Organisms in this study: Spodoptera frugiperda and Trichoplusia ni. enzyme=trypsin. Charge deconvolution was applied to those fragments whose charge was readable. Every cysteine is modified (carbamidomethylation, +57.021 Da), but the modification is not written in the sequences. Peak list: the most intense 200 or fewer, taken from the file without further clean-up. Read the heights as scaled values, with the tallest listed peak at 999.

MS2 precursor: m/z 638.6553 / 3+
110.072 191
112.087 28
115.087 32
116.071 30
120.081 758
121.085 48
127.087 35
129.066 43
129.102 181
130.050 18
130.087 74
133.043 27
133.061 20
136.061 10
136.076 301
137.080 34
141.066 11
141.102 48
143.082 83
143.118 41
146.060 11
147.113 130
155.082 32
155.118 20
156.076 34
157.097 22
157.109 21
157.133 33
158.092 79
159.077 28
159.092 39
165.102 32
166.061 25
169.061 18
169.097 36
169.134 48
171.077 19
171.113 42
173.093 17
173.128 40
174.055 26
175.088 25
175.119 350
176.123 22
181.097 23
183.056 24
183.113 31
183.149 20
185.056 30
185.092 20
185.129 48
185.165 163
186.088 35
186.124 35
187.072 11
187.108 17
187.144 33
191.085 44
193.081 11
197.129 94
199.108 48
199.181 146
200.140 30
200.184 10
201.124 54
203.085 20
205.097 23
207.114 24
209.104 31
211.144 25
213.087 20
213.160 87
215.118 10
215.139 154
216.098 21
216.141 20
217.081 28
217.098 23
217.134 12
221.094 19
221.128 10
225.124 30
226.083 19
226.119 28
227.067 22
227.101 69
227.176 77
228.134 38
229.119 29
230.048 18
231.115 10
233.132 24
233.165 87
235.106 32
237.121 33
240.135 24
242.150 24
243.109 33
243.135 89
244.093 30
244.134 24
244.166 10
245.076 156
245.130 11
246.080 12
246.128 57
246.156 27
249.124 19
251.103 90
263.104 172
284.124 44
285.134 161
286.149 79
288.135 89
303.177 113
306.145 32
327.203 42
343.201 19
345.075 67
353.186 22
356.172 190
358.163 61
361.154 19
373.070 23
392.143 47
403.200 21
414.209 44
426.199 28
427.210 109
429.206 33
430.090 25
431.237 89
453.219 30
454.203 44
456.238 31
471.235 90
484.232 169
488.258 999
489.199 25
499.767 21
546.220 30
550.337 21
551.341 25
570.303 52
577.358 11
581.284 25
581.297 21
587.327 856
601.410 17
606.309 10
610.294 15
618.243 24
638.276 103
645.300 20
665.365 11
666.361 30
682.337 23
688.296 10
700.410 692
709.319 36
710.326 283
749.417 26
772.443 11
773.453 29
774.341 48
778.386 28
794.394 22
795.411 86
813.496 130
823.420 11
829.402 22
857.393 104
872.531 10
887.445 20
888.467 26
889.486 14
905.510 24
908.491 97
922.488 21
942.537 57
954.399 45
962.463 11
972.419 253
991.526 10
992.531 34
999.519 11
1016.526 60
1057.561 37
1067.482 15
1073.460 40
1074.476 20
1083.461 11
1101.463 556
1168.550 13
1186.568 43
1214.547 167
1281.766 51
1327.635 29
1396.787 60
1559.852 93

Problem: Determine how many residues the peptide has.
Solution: Residues: 18.

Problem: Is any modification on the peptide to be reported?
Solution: None.

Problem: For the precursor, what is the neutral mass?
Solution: 1912.944 Da, from (m/z − 1.00728) × 3.

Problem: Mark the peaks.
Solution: imm H at 110.072; imm R-NH3 at 112.087; AA-CO internal at 115.087; imm F at 120.081; imm F M+1 at 121.085; GP-CO internal at 127.087; AG internal at 129.066; VG-CO internal at 129.102; AA internal at 143.082; GP internal at 155.082; VG internal at 157.097; y1-H2O at 157.109; y1-NH3 at 158.092; y1 at 175.119; y1 M+1 at 176.123; LV-CO internal at 185.165; GQ internal at 186.088; PE-CO internal at 199.108; IL-CO internal at 199.181; IL-CO internal M+1 at 200.184; HA internal at 209.104; LV internal at 213.160; EI-CO internal at 215.139; EI-CO internal M+1 at 216.141; DE-CO internal at 217.081; EI-H2O internal at 225.124; AGP internal at 226.119; DE-H2O internal at 227.067; PE internal at 227.101; IL internal at 227.176; FD-CO internal at 235.106; GQG internal at 243.109; EI internal at 243.135; DE internal at 245.076; DE internal M+1 at 246.080; y2 at 246.156; FD internal at 263.104; GPE internal at 284.124; b2 at 285.134; y3-NH3 at 286.149; y3 at 303.177; b3 at 356.172; DEI internal at 358.163; EFD internal at 392.143; y4-NH3 at 414.209; b4 at 427.210; y4 at 431.237; a5 at 456.238; y5-NH3 at 471.235; b5 at 484.232; y5 at 488.258; PEFD internal at 489.199; y6-NH3 at 570.303; b6 at 581.284; y6 at 587.327; PEFDE internal at 618.243; y7 at 700.410; b7 at 710.326; y8 at 813.496; a8 at 829.402; b8 at 857.393; y9 at 942.537; b9 at 972.419; y10 at 1057.561; b10-H2O at 1083.461; b10 at 1101.463; b11 at 1214.547; b12 at 1327.635

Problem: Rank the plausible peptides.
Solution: FHAAGPEFDEILVGQGAR [0.99]

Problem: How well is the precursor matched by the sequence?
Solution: The error is +0.5 ppm, given a calculated m/z of 638.6550.

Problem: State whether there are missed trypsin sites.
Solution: None present.